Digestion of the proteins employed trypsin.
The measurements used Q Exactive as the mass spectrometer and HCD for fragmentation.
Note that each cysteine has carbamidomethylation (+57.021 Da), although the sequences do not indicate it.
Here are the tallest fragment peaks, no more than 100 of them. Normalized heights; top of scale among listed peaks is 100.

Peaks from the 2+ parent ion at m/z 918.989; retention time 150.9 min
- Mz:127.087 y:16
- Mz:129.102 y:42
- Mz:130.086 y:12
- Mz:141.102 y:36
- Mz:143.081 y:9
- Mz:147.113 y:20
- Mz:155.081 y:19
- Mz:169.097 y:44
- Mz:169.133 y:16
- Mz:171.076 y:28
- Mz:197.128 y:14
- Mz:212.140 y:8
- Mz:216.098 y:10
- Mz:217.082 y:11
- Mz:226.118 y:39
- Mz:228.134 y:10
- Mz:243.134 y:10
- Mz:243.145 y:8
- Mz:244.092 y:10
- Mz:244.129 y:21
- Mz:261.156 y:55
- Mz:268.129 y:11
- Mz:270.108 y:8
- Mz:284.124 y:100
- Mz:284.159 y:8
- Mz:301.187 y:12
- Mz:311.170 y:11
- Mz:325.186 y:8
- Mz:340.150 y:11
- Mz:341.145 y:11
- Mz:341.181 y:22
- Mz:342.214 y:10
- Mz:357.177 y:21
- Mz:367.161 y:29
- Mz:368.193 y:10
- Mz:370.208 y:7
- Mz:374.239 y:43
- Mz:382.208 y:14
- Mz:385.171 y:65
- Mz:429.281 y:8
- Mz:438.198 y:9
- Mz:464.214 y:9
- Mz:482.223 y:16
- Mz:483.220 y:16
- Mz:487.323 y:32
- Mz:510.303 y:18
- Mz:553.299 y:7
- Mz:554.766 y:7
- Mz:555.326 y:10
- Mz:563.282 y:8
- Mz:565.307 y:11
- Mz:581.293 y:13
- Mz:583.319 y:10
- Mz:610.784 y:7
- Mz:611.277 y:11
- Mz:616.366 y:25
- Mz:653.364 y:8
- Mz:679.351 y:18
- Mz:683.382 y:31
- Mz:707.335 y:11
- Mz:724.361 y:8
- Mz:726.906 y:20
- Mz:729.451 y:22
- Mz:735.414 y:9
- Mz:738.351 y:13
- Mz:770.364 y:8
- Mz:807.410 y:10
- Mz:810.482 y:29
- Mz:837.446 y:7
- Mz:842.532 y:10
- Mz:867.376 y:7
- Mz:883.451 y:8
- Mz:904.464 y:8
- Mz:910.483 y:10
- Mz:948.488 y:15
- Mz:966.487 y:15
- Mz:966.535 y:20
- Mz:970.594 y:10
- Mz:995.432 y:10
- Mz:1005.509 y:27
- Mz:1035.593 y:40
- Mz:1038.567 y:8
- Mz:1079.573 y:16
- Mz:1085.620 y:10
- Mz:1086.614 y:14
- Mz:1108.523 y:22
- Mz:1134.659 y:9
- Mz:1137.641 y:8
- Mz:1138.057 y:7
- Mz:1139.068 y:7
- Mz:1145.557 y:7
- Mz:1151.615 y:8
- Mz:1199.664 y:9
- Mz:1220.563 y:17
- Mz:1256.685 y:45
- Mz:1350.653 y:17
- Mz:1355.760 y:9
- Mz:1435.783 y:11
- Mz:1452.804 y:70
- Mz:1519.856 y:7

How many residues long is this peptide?
17 residues long.

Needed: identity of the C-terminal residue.
Lysine [K].

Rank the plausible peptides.
PADTPVGNDQLLEILNK
Reliability: almost certain
Lower-ranked matches: none in contention

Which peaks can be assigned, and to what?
{"147.113": "y1", "261.156": "y2", "374.239": "y3", "487.323": "y4", "616.366": "y5", "729.451": "y6", "842.532": "y7", "970.594": "y8", "1085.620": "y9", "1199.664": "y10", "1256.685": "y11", "1355.760": "y12", "1452.804": "y13", "726.906": "y13²⁺", "169.097": "b2", "284.124": "b3", "385.171": "b4", "482.223": "b5", "581.293": "b6", "867.376": "b9", "1108.523": "b11", "1350.653": "b13", "129.102": "y1-H2O", "130.086": "y1-NH3", "243.145": "y2-H2O", "244.129": "y2-NH3", "1435.783": "y13-NH3", "367.161": "b4-H2O", "464.214": "b5-H2O", "563.282": "b6-H2O", "141.102": "a2", "357.177": "a4", "553.299": "a6", "910.483": "precursor-NH3²⁺", "169.133": "int. PV-CO", "197.128": "int. PV", "216.098": "int. DQ-CO", "217.082": "int. DT", "228.134": "int. LN", "243.134": "int. LE", "244.092": "int. DQ", "368.193": "int. PVGN", "483.220": "int. PVGND", "611.277": "int. PVGNDQ", "1086.614": "y9+i"}

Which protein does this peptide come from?
Periostin (POSTN, Q15063), residues 630 to 646.